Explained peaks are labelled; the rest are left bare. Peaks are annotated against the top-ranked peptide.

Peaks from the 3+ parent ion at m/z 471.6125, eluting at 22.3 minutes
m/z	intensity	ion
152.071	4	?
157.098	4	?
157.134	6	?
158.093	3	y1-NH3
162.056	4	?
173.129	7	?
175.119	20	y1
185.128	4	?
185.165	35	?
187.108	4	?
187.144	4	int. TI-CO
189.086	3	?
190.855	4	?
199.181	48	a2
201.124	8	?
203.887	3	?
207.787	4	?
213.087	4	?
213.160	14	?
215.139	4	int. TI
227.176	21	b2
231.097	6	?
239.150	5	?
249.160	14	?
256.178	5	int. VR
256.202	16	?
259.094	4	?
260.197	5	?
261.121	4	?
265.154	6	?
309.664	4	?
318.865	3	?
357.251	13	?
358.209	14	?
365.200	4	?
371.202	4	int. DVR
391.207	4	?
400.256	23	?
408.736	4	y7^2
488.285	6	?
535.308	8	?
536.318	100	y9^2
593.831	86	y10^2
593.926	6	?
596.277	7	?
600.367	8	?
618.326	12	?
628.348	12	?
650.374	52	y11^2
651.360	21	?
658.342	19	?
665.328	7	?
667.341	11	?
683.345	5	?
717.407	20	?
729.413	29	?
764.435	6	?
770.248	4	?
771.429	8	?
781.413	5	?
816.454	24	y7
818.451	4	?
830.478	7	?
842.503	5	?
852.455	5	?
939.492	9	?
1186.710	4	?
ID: ILDVRPTTQTIR
Confidence in the match: fairly confident
Theoretical neutral mass: 1411.8147 Da; Precursor error: +0.7 ppm; Share of listed intensity explained: 45%; Bonds covered: 5 of 11; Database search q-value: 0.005; Protein: non-specific serine/threonine protein kinase (LOC107821802, A0A1S4CR41); Residues: 88-99; Neutral mass: 1411.816 Da

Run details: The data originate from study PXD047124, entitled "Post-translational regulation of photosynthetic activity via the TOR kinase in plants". Origin (species): Nicotiana benthamiana. Protease used: trypsin. Precursors were fragmented using HCD; instrument: Q Exactive.